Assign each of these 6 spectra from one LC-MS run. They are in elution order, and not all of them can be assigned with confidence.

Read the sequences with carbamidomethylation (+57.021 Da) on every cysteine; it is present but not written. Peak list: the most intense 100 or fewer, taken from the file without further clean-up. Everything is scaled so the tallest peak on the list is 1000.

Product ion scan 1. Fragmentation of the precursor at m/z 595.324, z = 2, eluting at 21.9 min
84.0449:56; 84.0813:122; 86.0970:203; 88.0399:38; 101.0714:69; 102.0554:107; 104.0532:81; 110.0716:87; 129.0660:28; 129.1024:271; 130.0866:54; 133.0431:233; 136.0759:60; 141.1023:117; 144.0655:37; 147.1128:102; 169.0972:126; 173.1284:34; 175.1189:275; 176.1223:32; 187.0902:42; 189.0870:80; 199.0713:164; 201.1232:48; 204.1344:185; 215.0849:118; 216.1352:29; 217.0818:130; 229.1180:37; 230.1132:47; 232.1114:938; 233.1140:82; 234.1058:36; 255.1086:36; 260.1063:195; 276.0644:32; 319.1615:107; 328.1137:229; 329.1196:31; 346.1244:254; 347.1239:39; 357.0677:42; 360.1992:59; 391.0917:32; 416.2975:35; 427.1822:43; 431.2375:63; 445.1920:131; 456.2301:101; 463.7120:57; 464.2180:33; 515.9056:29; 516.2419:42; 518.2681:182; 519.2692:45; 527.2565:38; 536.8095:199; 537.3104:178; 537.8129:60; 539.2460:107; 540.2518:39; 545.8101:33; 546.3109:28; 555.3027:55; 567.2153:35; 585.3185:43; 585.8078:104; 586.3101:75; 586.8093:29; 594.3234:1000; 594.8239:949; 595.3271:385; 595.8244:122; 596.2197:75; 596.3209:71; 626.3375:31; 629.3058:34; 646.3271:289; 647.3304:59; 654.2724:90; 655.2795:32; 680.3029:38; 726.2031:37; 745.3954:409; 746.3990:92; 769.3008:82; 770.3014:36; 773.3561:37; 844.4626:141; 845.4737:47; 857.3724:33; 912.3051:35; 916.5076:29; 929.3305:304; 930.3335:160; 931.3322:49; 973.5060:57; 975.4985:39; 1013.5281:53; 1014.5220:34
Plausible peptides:
#1 DREIEELKR selected as M+2 [low, 45%]
Explained peaks:
  84.04 immonium E-H2O
  84.08 immonium K-NH3
  86.10 immonium L/I
  88.04 a1
  102.06 immonium E
  175.12 y1
  176.12 y1 isotope
  255.11 b2-NH3
  416.30 y3
  536.81 y8²⁺
  537.31 y8²⁺ isotope
  537.81 y8²⁺ 2nd isotope
  585.32 precursor-H2O²⁺
  585.81 precursor-NH3²⁺
  586.31 precursor-NH3²⁺ isotope
  586.81 precursor-NH3²⁺ 2nd isotope
  594.32 precursor²⁺
  594.82 precursor²⁺ isotope
  595.33 precursor²⁺ 2nd isotope
  595.82 precursor²⁺ 3rd isotope
  916.51 y7
  1013.53 b8

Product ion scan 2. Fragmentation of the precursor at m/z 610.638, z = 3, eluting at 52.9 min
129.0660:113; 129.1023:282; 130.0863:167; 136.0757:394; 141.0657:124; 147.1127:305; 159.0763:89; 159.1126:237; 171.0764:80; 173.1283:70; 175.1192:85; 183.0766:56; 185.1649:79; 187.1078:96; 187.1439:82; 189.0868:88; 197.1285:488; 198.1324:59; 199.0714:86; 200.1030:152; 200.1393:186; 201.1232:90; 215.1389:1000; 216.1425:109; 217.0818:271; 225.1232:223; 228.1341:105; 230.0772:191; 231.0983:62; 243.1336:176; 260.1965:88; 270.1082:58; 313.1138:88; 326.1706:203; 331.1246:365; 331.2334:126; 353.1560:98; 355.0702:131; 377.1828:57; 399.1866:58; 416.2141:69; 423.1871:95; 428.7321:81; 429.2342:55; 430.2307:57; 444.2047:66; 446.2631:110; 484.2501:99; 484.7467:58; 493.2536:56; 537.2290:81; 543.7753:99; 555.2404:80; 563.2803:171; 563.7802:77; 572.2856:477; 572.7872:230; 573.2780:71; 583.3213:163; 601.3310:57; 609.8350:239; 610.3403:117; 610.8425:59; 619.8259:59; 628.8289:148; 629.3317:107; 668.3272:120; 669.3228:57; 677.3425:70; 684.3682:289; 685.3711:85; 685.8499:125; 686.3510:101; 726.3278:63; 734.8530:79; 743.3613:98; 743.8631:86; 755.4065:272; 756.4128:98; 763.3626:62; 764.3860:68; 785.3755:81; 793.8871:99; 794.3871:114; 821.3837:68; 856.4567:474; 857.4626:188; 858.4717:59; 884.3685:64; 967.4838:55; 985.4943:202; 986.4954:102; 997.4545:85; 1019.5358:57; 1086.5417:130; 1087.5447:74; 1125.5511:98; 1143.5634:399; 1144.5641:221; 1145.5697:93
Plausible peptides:
#1 ELTDNLGTETATHDALK selected as M+1 [very high, 99%]
Share of listed intensity explained: 72%; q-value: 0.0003
Explained peaks:
  129.10 y1-H2O
  130.09 y1-NH3
  141.07 internal GT-H2O
  147.11 y1
  159.08 internal GT
  189.09 internal TD-CO
  199.07 internal TD-H2O
  200.14 internal NL-CO
  215.14 a2
  216.14 a2 isotope
  217.08 internal TD
  225.12 b2-H2O
  228.13 internal NL
  230.08 internal DN
  231.10 internal TE
  243.13 b2
  260.20 y2
  313.11 internal TDN-H2O
  326.17 b3-H2O
  331.12 internal TDN
  331.23 y3
  428.73 y8²⁺
  429.23 y8²⁺ isotope
  446.26 y4
  484.25 y9-H2O²⁺
  493.25 y9²⁺
  543.78 y10²⁺
  555.24 b5-H2O
  563.28 y11-H2O²⁺
  563.78 y11-H2O²⁺ isotope
  572.29 y11²⁺
  572.79 y11²⁺ isotope
  583.32 y5
  619.83 y12-H2O²⁺
  628.83 y12²⁺
  629.33 y12²⁺ isotope
  668.33 b6-H2O
  677.34 y13-NH3²⁺
  684.37 y6
  685.37 y6 isotope
  685.85 y13²⁺
  686.35 y13²⁺ isotope
  726.33 b7-NH3
  734.85 y14-NH3²⁺
  743.36 b7
  755.41 y7
  756.41 y7 isotope
  785.38 y15-NH3²⁺
  793.89 y15²⁺
  794.39 y15²⁺ isotope
  856.46 y8
  857.46 y8 isotope
  858.47 y8 2nd isotope
  967.48 y9-H2O
  985.49 y9
  986.50 y9 isotope
  1086.54 y10
  1087.54 y10 isotope
  1125.55 y11-H2O
  1143.56 y11
  1144.56 y11 isotope
  1145.57 y11 2nd isotope

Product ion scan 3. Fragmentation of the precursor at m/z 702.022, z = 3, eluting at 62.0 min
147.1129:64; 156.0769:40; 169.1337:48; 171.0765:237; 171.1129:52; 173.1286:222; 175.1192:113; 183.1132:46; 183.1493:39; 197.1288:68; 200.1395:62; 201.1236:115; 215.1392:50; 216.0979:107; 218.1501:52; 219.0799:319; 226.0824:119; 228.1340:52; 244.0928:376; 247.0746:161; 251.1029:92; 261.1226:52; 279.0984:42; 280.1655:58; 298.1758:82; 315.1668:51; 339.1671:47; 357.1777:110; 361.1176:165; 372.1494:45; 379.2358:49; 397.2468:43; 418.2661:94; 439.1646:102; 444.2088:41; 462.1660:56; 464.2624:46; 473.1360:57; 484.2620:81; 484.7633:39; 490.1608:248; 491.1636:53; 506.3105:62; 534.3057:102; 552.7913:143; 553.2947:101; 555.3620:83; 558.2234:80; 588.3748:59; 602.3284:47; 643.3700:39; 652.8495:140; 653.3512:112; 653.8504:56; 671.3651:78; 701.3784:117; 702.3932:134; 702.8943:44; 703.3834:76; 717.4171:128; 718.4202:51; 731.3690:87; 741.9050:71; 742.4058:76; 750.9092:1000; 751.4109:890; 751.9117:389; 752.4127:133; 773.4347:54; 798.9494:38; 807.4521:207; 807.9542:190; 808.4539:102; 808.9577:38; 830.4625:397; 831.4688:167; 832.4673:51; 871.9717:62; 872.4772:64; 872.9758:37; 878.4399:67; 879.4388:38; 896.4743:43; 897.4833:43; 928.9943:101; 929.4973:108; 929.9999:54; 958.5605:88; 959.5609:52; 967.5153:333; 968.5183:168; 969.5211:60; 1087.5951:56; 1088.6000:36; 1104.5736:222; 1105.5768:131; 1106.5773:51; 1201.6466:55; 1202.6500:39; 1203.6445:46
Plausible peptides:
#1 DMNELPVTVHHGSMPIVAR selected as M+1 [very high, 99%]
Share of listed intensity explained: 77%; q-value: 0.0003
Explained peaks:
  169.13 internal PV-CO
  171.11 internal VA
  173.13 internal VT-CO
  175.12 y1
  183.11 internal VT-H2O
  197.13 internal PV
  201.12 internal VT
  216.10 internal NE-CO
  219.08 a2
  226.08 internal NE-H2O
  244.09 internal NE
  247.07 b2
  280.17 internal PVT-H2O
  298.18 internal PVT
  339.17 internal NEL-H2O
  357.18 internal NEL
  361.12 b3
  397.25 internal PVTV
  462.17 a4
  473.14 b4-NH3
  484.26 y9²⁺
  484.76 y9²⁺ isotope
  490.16 b4
  491.16 b4 isotope
  534.31 internal PVTVH
  552.79 y10²⁺
  553.29 y10²⁺ isotope
  555.36 y5
  602.33 y11²⁺
  652.85 y12²⁺
  653.35 y12²⁺ isotope
  653.85 y12²⁺ 2nd isotope
  671.37 internal PVTVHH
  741.91 y14-H2O²⁺
  742.41 y14-H2O²⁺ isotope
  750.91 y14²⁺
  751.41 y14²⁺ isotope
  751.91 y14²⁺ 2nd isotope
  752.41 y14²⁺ 3rd isotope
  773.43 y7
  807.45 y15²⁺
  807.95 y15²⁺ isotope
  808.45 y15²⁺ 2nd isotope
  808.96 y15²⁺ 3rd isotope
  830.46 y8
  831.47 y8 isotope
  832.47 y8 2nd isotope
  871.97 y16²⁺
  872.48 y16²⁺ isotope
  872.98 y16²⁺ 2nd isotope
  928.99 y17²⁺
  929.50 y17²⁺ isotope
  930.00 y17²⁺ 2nd isotope
  967.52 y9
  968.52 y9 isotope
  969.52 y9 2nd isotope
  1104.57 y10
  1105.58 y10 isotope
  1106.58 y10 2nd isotope
  1203.64 y11

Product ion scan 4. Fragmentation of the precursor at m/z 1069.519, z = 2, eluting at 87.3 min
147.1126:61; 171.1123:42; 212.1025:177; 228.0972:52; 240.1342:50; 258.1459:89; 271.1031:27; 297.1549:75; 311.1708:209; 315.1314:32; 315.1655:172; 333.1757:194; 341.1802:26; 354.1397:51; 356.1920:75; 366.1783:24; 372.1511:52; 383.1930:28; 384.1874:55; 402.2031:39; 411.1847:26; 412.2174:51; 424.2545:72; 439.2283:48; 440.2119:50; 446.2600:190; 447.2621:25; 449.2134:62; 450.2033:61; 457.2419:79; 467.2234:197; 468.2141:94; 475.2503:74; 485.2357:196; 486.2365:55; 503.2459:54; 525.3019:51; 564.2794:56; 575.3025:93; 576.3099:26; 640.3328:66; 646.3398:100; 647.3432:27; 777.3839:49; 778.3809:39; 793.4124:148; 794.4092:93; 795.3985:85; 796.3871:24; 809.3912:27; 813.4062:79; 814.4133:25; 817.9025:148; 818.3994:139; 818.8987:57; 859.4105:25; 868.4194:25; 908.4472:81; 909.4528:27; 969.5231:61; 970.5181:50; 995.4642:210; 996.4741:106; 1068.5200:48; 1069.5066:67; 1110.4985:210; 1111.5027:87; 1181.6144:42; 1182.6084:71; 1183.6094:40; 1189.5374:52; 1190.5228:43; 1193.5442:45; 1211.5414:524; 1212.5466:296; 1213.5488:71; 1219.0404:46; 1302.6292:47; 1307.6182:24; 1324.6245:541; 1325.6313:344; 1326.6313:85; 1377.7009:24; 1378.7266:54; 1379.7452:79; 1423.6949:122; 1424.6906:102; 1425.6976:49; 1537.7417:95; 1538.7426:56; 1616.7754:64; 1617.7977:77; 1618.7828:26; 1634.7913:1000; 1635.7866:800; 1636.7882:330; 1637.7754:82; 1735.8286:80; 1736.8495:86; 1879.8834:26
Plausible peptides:
#1 SGIGSTPNVLTDSDFAELGEK selected as M+1 [very high, 99%]
Share of listed intensity explained: 80%; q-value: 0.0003
Explained peaks:
  147.11 y1
  171.11 internal GI
  212.10 internal PN
  240.13 b3-H2O
  258.15 b3
  297.15 b4-H2O
  311.17 internal PNV
  315.17 b4
  333.18 y3
  384.19 b5-H2O
  402.20 b5
  412.22 internal TPNV
  424.25 internal PNVL
  446.26 y4
  447.26 y4 isotope
  475.25 a6
  485.24 b6-H2O
  486.24 b6-H2O isotope
  503.25 b6
  525.30 internal PNVLT
  575.30 y5
  576.31 y5 isotope
  640.33 internal PNVLTD
  646.34 y6
  647.34 y6 isotope
  793.41 y7
  794.41 y7 isotope
  795.40 b9-H2O
  796.39 b9-NH3
  809.39 y15-NH3²⁺
  813.41 b9
  814.41 b9 isotope
  817.90 y15²⁺
  818.40 y15²⁺ isotope
  818.90 y15²⁺ 2nd isotope
  859.41 y16-H2O²⁺
  868.42 y16²⁺
  908.45 y8
  909.45 y8 isotope
  995.46 y9
  996.47 y9 isotope
  1110.50 y10
  1111.50 y10 isotope
  1193.54 y11-H2O
  1211.54 y11
  1212.55 y11 isotope
  1213.55 y11 2nd isotope
  1307.62 y12-NH3
  1324.62 y12
  1325.63 y12 isotope
  1326.63 y12 2nd isotope
  1423.69 y13
  1424.69 y13 isotope
  1425.70 y13 2nd isotope
  1537.74 y14
  1538.74 y14 isotope
  1616.78 y15-H2O
  1634.79 y15
  1635.79 y15 isotope
  1636.79 y15 2nd isotope
  1735.83 y16
  1879.88 y18

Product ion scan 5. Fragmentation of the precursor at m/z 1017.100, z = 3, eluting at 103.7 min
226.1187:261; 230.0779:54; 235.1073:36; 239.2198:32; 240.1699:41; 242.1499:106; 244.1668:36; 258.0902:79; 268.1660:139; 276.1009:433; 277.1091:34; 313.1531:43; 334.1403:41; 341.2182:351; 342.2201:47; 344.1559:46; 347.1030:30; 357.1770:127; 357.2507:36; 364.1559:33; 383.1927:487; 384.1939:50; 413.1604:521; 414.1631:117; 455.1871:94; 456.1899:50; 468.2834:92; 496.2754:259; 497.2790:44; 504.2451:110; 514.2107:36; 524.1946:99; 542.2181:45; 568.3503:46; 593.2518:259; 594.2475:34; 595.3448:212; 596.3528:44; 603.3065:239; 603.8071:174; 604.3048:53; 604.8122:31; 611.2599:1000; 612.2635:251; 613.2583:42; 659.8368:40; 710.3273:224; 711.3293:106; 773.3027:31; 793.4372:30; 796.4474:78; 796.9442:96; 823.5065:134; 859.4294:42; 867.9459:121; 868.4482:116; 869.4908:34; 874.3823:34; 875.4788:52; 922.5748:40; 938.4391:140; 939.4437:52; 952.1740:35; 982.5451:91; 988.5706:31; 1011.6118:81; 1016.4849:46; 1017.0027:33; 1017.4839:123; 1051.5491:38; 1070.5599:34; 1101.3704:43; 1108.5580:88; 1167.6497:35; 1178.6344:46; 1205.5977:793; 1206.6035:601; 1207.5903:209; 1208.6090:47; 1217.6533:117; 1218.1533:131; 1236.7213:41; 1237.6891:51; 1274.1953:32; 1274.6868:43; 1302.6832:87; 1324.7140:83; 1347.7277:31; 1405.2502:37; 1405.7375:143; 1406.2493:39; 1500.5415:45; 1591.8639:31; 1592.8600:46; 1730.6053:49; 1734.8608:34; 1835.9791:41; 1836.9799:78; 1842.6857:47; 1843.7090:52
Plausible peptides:
#1 DNPQSSGSCSCGESFEIPGLDIVPTPCH selected as M+2 [high, 90%]
Share of listed intensity explained: 56%; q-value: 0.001
Explained peaks:
  230.08 b2
  268.17 internal IPG
  313.15 internal PQS
  347.10 internal CGE
  383.19 internal PGLD
  384.19 internal PGLD isotope
  413.16 y3
  414.16 y3 isotope
  455.19 b4
  456.19 internal PTPC
  496.28 internal PGLDI
  497.28 internal PGLDI isotope
  514.21 y4
  542.22 b5
  593.25 y5-H2O
  595.34 internal PGLDIV
  596.35 internal PGLDIV isotope
  603.31 y11²⁺
  603.81 y11²⁺ isotope
  604.30 y11²⁺ 2nd isotope
  604.81 y11²⁺ 3rd isotope
  611.26 y5
  612.26 y5 isotope
  659.84 y12²⁺
  710.33 y6
  711.33 y6 isotope
  773.30 b8
  938.44 y8
  939.44 y8 isotope
  1108.56 y10
  1205.60 y11
  1206.60 y11 isotope
  1842.69 b17

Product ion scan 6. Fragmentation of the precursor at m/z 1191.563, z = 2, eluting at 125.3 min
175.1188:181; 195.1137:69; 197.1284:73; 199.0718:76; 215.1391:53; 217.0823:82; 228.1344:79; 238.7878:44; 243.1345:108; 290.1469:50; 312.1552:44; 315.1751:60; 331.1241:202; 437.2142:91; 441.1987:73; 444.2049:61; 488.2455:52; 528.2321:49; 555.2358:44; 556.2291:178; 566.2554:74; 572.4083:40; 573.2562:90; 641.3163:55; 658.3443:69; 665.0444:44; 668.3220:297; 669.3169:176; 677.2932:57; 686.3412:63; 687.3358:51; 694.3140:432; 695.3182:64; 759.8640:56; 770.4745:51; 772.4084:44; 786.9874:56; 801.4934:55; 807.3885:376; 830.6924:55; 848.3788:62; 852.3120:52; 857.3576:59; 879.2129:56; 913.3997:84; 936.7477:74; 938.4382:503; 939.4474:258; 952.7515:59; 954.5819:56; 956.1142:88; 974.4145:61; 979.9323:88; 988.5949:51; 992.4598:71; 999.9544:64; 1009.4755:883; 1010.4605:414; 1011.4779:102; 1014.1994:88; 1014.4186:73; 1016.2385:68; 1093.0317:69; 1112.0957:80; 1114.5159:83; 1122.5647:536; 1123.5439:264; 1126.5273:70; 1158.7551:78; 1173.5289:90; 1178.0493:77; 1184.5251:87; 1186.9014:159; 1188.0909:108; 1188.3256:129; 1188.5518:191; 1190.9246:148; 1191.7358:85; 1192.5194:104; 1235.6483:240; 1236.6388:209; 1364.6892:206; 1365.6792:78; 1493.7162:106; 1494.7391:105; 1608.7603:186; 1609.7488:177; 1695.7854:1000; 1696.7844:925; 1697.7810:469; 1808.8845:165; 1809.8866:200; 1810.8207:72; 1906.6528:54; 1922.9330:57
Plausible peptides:
#1 ELSENISDEELLAMIQEFDR selected as M+1 [very high, 99%]
Share of listed intensity explained: 64%; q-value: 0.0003
Explained peaks:
  175.12 y1
  199.07 internal SE-H2O
  215.14 a2
  217.08 internal SE
  228.13 internal NI
  243.13 b2
  290.15 y2
  312.16 b3-H2O
  331.12 internal SEN
  437.21 y3
  441.20 b4-H2O
  555.24 b5-H2O
  556.23 b5-NH3
  566.26 y4
  573.26 b5
  658.34 a6
  668.32 b6-H2O
  669.32 b6-NH3
  677.29 y5-NH3
  686.34 b6
  694.31 y5
  695.32 y5 isotope
  807.39 y6
  938.44 y7
  939.45 y7 isotope
  992.46 y8-NH3
  1009.48 y8
  1122.56 y9
  1126.53 y19²⁺
  1235.65 y10
  1364.69 y11
  1493.72 y12
  1608.76 y13
  1695.79 y14
  1696.78 y14 isotope
  1697.78 y14 2nd isotope
  1808.88 y15
  1809.89 y15 isotope
  1922.93 y16

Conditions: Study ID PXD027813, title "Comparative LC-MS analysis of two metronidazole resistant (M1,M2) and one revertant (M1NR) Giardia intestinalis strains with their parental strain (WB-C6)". Sample source (organism): Giardia lamblia ATCC 50803. Proteomic comparison of two UV-mutagenesis-derived, in vitro selected metronidazole-resistant Giardia intestinalis lines (M1, M2) and a spontaneous sensitive revertant (M1NR) with their parental line WB-C6, to find changes underlying metronidazole resistance. Four replicates per line were grown without metronidazole; M1 was also grown with 20 µM metronidazole. Conditions of this sample: material: trophozoite cells; medium: TYI-S-33; strain: WB-C6; genotype: parental, metronidazole sensitive. Digestion protease: trypsin. Note that the data were acquired on Q Exactive Plus with HCD fragmentation.